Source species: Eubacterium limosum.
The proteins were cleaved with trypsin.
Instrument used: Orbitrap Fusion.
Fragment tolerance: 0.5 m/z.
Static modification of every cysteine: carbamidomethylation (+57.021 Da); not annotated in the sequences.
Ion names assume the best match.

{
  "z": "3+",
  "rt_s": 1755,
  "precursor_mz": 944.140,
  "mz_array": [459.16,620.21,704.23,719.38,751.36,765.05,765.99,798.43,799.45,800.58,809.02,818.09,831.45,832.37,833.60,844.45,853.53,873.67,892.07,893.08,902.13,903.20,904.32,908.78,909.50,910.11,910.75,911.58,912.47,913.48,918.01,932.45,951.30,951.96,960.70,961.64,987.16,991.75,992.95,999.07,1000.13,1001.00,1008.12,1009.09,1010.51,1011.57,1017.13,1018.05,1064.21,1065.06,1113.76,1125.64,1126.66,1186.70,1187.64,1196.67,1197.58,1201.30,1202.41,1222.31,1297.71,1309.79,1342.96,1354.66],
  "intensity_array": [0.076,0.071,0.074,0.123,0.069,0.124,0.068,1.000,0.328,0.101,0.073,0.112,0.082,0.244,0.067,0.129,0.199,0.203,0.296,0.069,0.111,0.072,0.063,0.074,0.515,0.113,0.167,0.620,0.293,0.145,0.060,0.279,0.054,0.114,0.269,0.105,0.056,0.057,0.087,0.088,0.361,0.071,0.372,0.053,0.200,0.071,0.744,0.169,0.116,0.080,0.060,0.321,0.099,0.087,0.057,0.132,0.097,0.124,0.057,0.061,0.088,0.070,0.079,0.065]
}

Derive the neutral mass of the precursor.
2829.398 Da, obtained as 3 × (m/z − 1.00728).

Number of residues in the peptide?
It contains 26 residues.

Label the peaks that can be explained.
ion	m/z
y4	459.16
y7 +PLE	798.43
y8 +L	911.58
y9 +V	1010.51
y10 +D	1125.64
y11 +A	1196.67
y12 +T	1297.71
y13 +G	1354.66
y19++	1000.13
y20++ +K	1064.21
y24++	1309.79
y24+++	873.67
b6	704.23
b7 +K	832.37
b15++	818.09
b16++ +A	853.53
b17++ +D	910.75
b18++ +V	960.70
b19++ +L	1017.13
b22++ +PLE	1186.70
b23++ +A	1222.31
y14-H2O++	719.38
b16-H2O++	844.45
b19-H2O++	1008.12
y7 13C	799.45
y9 13C	1011.57
y10 13C	1126.66
y11 13C	1197.58

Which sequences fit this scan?
#1 IVQSM(+15.99)EKPGDNCTGTADVLPLEAQIK - 0.99

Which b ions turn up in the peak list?
b6, b7, b15, b16, b17, b18, b19, b22 and b23.

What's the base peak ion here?
What appears at m/z 798.43 is y7, namely the last 7 residues (PLEAQIK), charge 1+.